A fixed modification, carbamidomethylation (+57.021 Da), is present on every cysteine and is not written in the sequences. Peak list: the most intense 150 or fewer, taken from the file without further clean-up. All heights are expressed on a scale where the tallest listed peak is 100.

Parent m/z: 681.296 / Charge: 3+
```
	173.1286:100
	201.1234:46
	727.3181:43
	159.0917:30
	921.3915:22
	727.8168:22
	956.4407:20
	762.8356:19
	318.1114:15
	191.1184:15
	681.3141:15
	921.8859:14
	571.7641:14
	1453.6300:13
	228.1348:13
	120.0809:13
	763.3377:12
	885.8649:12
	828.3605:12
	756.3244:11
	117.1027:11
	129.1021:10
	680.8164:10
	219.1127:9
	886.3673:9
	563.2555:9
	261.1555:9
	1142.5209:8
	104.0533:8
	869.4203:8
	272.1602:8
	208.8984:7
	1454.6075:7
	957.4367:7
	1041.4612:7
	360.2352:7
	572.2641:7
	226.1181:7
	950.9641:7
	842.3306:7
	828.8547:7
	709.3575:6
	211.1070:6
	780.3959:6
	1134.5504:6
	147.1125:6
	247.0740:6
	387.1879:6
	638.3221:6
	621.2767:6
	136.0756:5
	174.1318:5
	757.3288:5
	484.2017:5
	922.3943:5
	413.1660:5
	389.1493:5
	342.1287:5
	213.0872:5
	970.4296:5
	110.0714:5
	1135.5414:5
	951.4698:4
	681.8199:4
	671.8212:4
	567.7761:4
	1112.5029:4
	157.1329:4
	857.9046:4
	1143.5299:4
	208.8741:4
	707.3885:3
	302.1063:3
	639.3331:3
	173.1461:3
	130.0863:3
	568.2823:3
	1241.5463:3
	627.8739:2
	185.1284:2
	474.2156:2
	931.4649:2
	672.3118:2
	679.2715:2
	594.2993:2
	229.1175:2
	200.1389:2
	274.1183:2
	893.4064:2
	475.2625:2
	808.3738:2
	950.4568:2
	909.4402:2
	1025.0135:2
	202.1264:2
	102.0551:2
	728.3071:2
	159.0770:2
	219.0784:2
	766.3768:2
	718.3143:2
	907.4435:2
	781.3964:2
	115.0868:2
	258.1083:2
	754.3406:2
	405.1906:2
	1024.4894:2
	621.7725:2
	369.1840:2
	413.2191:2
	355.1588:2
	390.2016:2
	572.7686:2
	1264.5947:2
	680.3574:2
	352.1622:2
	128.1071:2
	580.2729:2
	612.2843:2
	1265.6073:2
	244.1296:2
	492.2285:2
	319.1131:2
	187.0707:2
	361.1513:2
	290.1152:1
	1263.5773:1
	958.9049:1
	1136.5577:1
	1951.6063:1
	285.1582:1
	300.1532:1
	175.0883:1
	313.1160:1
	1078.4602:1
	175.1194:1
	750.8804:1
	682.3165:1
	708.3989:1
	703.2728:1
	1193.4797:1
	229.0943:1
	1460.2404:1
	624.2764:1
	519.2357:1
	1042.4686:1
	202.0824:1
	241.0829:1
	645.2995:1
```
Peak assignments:
mz,ion
147.1125,y1 +K
261.1555,y2 +N
390.2016,y3 +E
519.2357,y4 +E
679.2715,y5 +C
842.3306,y6 +Y
970.4296,y7 +K
1041.4612,y8 +A
1112.5029,y9 +A
1241.5463,y10 +E
621.2767,y10^2+
1453.6300,y12 +PD
727.3181,y12^2+
762.8356,y13^2+ +A
828.3605,y14^2+ +M
885.8649,y15^2+ +D
921.3915,y16^2+ +A
201.1234,b2 +SL
272.1602,b3 +A
387.1879,b4 +D
129.1021,y1-H2O
130.0863,y1-NH3
244.1296,y2-NH3
718.3143,y12-H2O^2+
173.1286,a2
157.1329,internal LA-CO
159.0770,internal AD-CO
185.1284,internal LA
187.0707,internal AD
200.1389,internal AK
213.0872,internal PD
219.0784,internal DM-CO
247.0740,internal DM
300.1532,internal LAD
318.1114,internal ADM
342.1287,internal PDE
389.1493,internal ADMA
413.1660,internal APDE
484.2017,internal PDEAA
102.0551,immonium E
104.0533,immonium M
136.0756,immonium Y
174.1318,a2 iso1
202.1264,b2 iso1
319.1131,internal ADM iso1
621.7725,y10^2+ iso1
727.8168,y12^2+ iso1
763.3377,y13^2+ iso1
828.8547,y14^2+ iso1
886.3673,y15^2+ iso1
921.8859,y16^2+ iso1
922.3943,y16^2+ iso2
1042.4686,y8 iso1
Putative peptide: SLADMAPDEAAKYCEENK
Estimated confidence: 99%
PTMs: only the fixed ones
Elemental formula: C84H132N22O33S2
Calculated mass: 2040.8769 Da
Bond coverage: 15 of 17
Protein: Obg-like ATPase 1 (YchF1, Q9SA73)
Precursor neutral mass: 2040.866 Da
Apparently also in the isolation window: VQESNNFSVVDHVEPQEAAYDGRK (4+, m/z 680.32): b2 228.1348, y3 360.2352, y4 475.2625, y5 638.3221, y6 709.3575, y7 780.3959, y8 909.4402, y10 1134.5504

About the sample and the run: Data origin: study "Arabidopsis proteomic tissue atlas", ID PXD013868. The sample was sourced from Arabidopsis thaliana. The sample: strain: Columbia-0; genotype: wild type. The protein sample was treated with trypsin for digestion. Acquisition details: instrument Q Exactive HF, fragmentation HCD.